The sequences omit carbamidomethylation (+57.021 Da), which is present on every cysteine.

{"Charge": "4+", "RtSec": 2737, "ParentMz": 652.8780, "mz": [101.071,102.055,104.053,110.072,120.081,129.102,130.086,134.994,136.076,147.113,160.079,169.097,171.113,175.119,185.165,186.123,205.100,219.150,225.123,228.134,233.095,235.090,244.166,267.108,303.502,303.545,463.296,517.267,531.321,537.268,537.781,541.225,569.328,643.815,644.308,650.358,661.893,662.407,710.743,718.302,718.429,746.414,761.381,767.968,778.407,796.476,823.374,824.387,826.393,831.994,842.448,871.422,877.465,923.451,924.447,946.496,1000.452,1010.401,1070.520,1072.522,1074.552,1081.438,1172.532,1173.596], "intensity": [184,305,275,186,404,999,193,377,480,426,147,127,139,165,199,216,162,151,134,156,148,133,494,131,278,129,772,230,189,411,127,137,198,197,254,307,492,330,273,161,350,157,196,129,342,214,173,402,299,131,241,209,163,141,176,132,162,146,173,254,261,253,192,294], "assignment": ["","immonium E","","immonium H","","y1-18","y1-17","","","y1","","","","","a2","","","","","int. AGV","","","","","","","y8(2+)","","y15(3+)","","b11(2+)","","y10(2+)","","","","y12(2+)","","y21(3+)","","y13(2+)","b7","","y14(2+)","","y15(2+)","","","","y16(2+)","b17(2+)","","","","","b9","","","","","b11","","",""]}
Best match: LVEHPAVAEAGVIGKPDPLRGEIIK
Reliability: very likely, 90%
PTMs: none
Molecular formula: C118H198N32O34
Precursor error: +3.1 ppm
Observed mass: 2607.483 Da
Residues the ladder does not order: L1-H4, P5-V7, A8-E9, G14-K15, P16-D17, P18-I24

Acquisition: The sample analysed here came from Cohnella sp. A xanthan-degrading Cohnella sp. isolate from spoiled food thickener was grown on LB, glucose mineral medium or xanthan mineral medium. Culture supernatant secretomes (three biological replicates per medium) were compared by label-free proteomics to find xanthan-induced enzymes, leading to the xanthanase CspXan9 and its novel CBM66 xanthan-binding module. Sample details: strain: 56 VKM B-36720; genome: JAZDQE000000000; material: culture supernatant (secretome); extract: in-gel tryptic digest. The enzyme used for digestion was trypsin. MS instrument: Q Exactive HF | fragmentation: HCD.